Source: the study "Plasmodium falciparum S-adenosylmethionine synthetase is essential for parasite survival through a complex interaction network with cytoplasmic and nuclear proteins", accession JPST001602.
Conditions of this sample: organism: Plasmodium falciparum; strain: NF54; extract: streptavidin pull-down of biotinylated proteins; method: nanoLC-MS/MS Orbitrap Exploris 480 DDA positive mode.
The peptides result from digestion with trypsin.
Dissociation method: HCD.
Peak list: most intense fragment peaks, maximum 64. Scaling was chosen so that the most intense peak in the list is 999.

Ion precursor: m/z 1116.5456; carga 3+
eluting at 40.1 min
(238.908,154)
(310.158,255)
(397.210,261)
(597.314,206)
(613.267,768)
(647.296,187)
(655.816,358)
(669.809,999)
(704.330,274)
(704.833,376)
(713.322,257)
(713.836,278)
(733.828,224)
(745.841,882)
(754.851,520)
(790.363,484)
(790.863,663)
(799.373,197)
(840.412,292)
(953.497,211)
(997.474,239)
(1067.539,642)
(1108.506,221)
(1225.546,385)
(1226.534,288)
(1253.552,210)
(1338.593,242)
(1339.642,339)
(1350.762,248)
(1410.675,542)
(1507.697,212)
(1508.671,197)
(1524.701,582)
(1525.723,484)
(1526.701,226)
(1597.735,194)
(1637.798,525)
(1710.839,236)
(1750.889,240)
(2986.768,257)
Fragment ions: 397.210 [y3]; 840.412 [y7]; 953.497 [y8]; 1067.539 [y9]; 1410.675 [y12]; 1524.701 [y13]; 1637.798 [y14]; 1750.889 [y15]; 597.314 [b3]; 1225.546 [b8]; 613.267 [b8^2]; 1338.593 [b9]; 669.809 [b9^2]; 713.322 [b10^2]; 1526.701 [b11]; 1597.735 [b12]; 799.373 [b12^2]; 1710.839 [b13]; 1507.697 [y13-NH3]; 704.330 [b10-H2O^2]; 1508.671 [b11-H2O]; 754.851 [b11-H2O^2]; 790.363 [b12-H2O^2]; 790.863 [b12-NH3^2]; 704.833 [b10-H2O^2+i]
Leading candidate: K(+226.08)EIHFDDNISTAIINDDINIENSIYSK [90%]
Modifications: biotinylation on K1
Chemical formula: C146H227N37O51S
Theoretical neutral mass: 3346.6027 Da
Precursor error: +3.7 ppm
Matched intensity: 68%
Observed mass: 3346.615 Da